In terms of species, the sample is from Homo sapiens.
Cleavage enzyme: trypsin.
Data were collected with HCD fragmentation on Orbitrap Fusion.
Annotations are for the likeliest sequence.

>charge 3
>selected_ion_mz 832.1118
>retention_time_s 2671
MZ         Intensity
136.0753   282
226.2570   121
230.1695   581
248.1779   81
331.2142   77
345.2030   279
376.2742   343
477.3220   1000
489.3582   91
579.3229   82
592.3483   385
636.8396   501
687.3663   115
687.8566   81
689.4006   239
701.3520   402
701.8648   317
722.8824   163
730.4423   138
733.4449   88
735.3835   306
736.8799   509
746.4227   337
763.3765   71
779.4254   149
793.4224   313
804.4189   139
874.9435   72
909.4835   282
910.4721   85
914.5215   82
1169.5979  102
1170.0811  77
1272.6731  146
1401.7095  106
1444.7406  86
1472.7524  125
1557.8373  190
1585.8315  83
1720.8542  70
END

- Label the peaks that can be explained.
  376.27 -> y1 | 477.32 -> y2 | 592.35 -> y3 | 689.40 -> y4 | 345.20 -> y4²⁺ | 746.42 -> y5 | 909.48 -> y6 | 331.21 -> b1 | 579.32 -> b8²⁺ | 1272.67 -> b9 | 636.84 -> b9²⁺ | 1401.71 -> b10 | 1472.75 -> b11 | 736.88 -> b11²⁺ | 1585.83 -> b12 | 793.42 -> b12²⁺ | 874.94 -> b13²⁺ | 730.44 -> b4-NH3 | 914.52 -> b6-NH3 | 1557.84 -> a12 | 136.08 -> imm Y | 230.17 -> tag ion

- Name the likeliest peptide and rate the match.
  [TMT6plex]-TFLRPSPEDEAIYGPN[Deamidated]TK[TMT6plex]
Confidence in the match: near certain

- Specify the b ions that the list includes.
  b1, b8, b9, b10, b11, b12 and b13.

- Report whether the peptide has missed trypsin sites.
  None.

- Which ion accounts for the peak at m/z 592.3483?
  Peak m/z 592.3483 -> y3: the last 3 residues (NTK), charge 1+.

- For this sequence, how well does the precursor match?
  The error is -0.9 ppm relative to the theoretical m/z of 832.1125.